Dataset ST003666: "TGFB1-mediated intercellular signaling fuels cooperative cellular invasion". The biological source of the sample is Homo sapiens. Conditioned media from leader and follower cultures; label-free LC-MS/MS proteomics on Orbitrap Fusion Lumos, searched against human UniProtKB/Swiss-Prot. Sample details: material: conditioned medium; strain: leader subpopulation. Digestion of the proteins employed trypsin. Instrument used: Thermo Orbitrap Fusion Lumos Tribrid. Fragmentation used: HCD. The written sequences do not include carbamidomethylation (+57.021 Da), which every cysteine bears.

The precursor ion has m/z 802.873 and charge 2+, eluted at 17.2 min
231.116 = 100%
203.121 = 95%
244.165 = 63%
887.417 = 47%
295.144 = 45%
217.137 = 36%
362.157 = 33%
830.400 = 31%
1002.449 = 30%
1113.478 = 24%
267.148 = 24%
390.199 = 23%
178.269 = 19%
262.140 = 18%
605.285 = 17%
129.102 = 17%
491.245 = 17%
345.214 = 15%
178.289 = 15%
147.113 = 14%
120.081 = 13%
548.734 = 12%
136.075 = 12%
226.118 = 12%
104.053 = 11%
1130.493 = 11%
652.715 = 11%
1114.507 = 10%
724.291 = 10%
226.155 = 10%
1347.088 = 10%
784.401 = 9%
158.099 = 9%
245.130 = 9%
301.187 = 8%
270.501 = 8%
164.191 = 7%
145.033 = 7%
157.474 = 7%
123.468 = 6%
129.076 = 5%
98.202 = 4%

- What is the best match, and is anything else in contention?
  MVMIQDGPQNTGADK
Match confidence: 99%

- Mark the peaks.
  104.053 [imm. M], 129.102 [y1-H2O], 147.113 [y1], 203.121 [a2], 217.137 [internal MI-CO], 226.118 [internal PQ], 231.116 [b2], 245.130 [internal MI], 262.140 [y2], 362.157 [b3], 390.199 [y4], 491.245 [y5], 605.285 [y6], 830.400 [y8], 887.417 [y9], 1002.449 [y10], 1113.478 [y11-NH3], 1114.507 [b10]

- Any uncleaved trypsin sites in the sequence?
  Count: 0.

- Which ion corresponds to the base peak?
  Peak m/z 231.116 -> b2: the first 2 residues (MV), charge 1+.

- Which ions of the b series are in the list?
  b2, b3 and b10.